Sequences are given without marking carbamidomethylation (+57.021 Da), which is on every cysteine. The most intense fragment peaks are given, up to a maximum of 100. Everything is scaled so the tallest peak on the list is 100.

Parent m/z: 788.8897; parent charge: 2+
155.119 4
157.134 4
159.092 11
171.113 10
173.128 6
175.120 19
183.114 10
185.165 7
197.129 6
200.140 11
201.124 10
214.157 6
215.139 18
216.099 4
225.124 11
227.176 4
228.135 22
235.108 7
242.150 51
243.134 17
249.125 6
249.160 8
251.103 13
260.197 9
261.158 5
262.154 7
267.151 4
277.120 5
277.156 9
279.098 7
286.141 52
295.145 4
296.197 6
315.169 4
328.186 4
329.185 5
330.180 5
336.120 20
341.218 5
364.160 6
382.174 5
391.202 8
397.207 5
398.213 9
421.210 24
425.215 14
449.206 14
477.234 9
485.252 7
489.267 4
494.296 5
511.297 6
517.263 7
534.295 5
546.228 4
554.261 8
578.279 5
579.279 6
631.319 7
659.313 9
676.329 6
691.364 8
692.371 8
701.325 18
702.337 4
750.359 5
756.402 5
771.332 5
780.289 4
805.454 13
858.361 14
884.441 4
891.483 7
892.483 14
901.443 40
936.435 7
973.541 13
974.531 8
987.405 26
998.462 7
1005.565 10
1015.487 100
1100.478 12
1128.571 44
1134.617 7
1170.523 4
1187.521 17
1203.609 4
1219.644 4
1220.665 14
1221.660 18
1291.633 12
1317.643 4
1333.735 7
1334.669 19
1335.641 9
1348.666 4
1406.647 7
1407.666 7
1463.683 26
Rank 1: IGDYLNISFEYSR
Estimated confidence: confident
Chemical formula: C72H105N17O23; Theoretical neutral mass: 1575.7569 Da; Mass error: +5.0 ppm; Share of listed intensity explained: 39%; Bond coverage: 11 of 12; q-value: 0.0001; Precursor neutral mass: 1575.765 Da
Annotated peaks:
175.120 → y1
262.154 → y2
425.215 → y3
554.261 → y4
701.325 → y5
901.443 → y7
1015.487 → y8
1128.571 → y9
1291.633 → y10
1463.683 → y12
171.113 → b2
286.141 → b3
449.206 → b4
676.329 → b6
771.332 → y6-NH3
998.462 → y8-NH3
421.210 → a4
315.169 → int. NIS
336.120 → int. GDY
341.218 → int. LNI
391.202 → int. YLN
Apparently also in the isolation window: LQISQLSILTSNEK, 2+, precursor 787.45. Ions: b2 242.150, y4 477.234, y5 578.279, y6 691.364, y8 891.483

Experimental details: enzyme=trypsin. The experiment used HCD for fragmentation.